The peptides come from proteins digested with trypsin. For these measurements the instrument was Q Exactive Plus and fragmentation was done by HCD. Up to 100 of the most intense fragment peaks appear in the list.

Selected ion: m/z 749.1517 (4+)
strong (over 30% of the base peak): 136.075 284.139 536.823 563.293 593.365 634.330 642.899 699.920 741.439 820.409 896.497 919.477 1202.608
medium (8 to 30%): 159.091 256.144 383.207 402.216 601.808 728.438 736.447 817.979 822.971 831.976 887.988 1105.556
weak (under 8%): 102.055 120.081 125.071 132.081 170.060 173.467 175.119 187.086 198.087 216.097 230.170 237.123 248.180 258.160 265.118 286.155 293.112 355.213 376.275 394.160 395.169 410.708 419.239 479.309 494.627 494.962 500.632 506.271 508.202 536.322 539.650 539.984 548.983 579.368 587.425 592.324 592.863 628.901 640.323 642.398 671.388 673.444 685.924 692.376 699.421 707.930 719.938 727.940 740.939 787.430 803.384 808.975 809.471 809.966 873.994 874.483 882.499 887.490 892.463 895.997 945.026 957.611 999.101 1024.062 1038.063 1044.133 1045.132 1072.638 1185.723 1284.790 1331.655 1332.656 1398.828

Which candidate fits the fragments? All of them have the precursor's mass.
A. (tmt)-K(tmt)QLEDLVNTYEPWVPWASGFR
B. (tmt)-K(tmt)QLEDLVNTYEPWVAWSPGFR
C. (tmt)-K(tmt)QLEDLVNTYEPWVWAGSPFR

C fits best. Counting the matched b and y ions gives 23 for A, 24 for B and 27 for C.

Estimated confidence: 99%
Identified fragments: y1 (175.119), y3 (419.239), y4 (506.271), y5 (563.293), y6 (634.330), y7 (820.409), y7^2 (410.708), y8 (919.477), y9 (1105.556), y10 (1202.608), y10^2 (601.808), y11 (1331.655), b1 (587.425), b4 (957.611), b4^2 (479.309), b5 (1072.638), b5^2 (536.823), b6 (1185.723), b6^2 (593.365), b7 (1284.790), b7^2 (642.899), b8 (1398.828), b8^2 (699.920), b10^2 (831.976), b11^2 (896.497), b12^2 (945.026), b13^2 (1038.063), y3-17 (402.216), y7-17 (803.384), b9-18^2 (741.439), b10-18^2 (822.971), b11-18^2 (887.490), b11-17^2 (887.988), internal NT-18 (198.087), internal NT (216.097), internal TY-28 (237.123), internal PW-28 (256.144), internal WV-28 (258.160), internal TY (265.118), internal PW (284.139), internal WV (286.155), internal YE (293.112), internal PWV (383.207), internal TYE (394.160), internal NTYE (508.202), internal PWVWA (640.323), imm E (102.055), imm F (120.081), imm Y (136.075), imm W (159.091), intact tag (230.170), y11 13C (1332.656)